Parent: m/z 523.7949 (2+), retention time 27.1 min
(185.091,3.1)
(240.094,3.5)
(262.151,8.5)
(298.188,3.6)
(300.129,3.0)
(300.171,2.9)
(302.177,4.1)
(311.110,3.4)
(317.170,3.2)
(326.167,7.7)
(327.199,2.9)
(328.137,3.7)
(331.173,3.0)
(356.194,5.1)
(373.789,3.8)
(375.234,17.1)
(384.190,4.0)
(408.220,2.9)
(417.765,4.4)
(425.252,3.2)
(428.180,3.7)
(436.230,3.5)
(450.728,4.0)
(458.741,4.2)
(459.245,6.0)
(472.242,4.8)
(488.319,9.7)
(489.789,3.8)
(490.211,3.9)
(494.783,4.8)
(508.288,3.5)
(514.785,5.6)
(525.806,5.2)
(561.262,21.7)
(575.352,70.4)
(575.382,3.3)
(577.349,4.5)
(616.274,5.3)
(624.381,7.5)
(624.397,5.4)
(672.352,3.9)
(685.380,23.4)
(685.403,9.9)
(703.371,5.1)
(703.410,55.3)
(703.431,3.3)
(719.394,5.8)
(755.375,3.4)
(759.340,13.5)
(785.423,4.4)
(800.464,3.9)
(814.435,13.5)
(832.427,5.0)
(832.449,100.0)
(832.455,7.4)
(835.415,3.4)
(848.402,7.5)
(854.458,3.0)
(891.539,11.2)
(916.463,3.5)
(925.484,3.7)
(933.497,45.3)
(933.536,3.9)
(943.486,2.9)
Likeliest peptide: LTEQSLLSR
Certainty: 99%
Mods: none | Elemental formula: C44H79N13O16 | Calculated mass: 1045.5768 Da | Mass error: -1.5 ppm | Share of listed intensity explained: 44% | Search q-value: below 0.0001 | Protein's organism: Caulobacter vibrioides | Measured neutral mass: 1045.575 Da | Stretches of unproven order: S8-R9
Matched peaks:
* 262.151 = y2
* 326.167 = b3-18
* 375.234 = y3
* 408.220 = y7-17^2
* 458.741 = y8-17^2
* 472.242 = b4
* 488.319 = y4
* 514.785 = parent-18^2
* 575.352 = y5
* 672.352 = b6
* 685.403 = y6-18
* 703.410 = y6
* 814.435 = y7-18
* 832.455 = y7
* 854.458 = b8-18
* 916.463 = y8-17
* 933.497 = y8

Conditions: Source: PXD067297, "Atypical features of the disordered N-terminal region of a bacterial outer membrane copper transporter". The sample was taken from Caulobacter vibrioides NA1000. Sample conditions: strain: NA1000; medium: PYE. The digestion used trypsin. Run on timsTOF Pro.